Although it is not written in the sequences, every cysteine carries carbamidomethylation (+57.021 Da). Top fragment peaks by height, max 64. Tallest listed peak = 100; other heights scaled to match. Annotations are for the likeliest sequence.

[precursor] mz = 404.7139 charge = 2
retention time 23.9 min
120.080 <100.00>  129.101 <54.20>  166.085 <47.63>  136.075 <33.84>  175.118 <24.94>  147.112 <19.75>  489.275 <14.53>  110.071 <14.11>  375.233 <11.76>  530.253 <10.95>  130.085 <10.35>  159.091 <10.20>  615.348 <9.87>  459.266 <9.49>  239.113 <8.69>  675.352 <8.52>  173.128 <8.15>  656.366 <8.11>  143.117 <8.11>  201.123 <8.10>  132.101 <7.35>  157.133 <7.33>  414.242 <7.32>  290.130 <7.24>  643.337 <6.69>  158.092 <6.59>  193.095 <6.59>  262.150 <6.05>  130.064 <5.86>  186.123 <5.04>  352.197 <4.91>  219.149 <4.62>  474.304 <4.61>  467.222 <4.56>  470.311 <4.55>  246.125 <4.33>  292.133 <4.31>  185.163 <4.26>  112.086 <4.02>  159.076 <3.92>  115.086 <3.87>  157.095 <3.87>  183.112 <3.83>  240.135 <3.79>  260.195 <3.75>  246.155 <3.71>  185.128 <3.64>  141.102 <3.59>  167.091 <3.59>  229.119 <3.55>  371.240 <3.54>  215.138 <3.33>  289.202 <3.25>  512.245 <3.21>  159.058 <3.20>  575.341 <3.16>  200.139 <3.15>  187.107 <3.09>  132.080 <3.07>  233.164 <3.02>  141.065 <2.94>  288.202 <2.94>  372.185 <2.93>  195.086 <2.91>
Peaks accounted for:
- F immonium, 120.08
- y1, 166.09
- y1 isotope, 167.09
- b2-NH3, 183.11
- b2, 200.14
- b3-NH3, 240.14
- b4, 372.19
- b6-H2O, 512.25
- b6, 530.25
- b7, 643.34
Peptide call: KAGDTGIF (probable, 90%)
Elemental formula: C36H57N9O12 | Theoretical neutral mass: 807.4127 Da | Observed mass: 807.413 Da | Peptide ends: one end was not made by the enzyme

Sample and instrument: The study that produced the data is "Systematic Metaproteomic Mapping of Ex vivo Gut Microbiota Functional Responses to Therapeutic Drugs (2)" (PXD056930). The sample: organism: human gut metagenome; material: feces (ex vivo cultured gut microbiota). Protein cleavage by trypsin. Tandem mass spectra were obtained on Orbitrap Exploris 480 by means of HCD fragmentation.